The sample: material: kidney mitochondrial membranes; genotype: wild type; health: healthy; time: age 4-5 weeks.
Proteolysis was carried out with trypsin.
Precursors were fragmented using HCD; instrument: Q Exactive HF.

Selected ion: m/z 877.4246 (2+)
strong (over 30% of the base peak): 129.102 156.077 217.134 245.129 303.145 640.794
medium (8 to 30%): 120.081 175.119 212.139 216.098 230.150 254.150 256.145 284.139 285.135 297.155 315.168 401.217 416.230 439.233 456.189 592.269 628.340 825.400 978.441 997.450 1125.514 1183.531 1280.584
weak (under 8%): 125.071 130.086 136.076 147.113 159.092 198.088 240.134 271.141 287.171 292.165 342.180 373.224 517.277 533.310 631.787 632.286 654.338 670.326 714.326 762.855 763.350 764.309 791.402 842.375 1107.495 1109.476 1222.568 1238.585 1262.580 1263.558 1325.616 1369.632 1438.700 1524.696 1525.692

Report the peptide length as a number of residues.
Residue count: 15.

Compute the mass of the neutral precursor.
Taking the proton mass 1.00728 off the m/z and then multiplying by 2 gives 1752.835 Da.

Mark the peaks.
156.077 -> y1, 303.145 -> y2, 416.230 -> y3, 517.277 -> y4, 654.338 -> y5, 825.400 -> y7, 997.450 -> y9, 1183.531 -> y10, 592.269 -> y10(2+), 1280.584 -> y11, 640.794 -> y11(2+), 714.326 -> y12(2+), 1524.696 -> y13, 762.855 -> y13(2+), 230.150 -> b2, 285.135 -> y2-H2O, 1262.580 -> y11-H2O, 1263.558 -> y11-NH3, 631.787 -> y11-H2O(2+), 632.286 -> y11-NH3(2+), 212.139 -> b2-H2O, 217.134 -> internal PF-CO, 245.129 -> internal PF, 256.145 -> internal PW-CO, 284.139 -> internal PW, 342.180 -> internal PFP, 373.224 -> internal KPF, 456.189 -> internal PWGD, 120.081 -> Imm-F, 159.092 -> Imm-W, 763.350 -> y13(2+) iso1, 1525.692 -> y13 iso1

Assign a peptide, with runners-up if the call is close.
TKPFPWGDGNHTLFH 0.98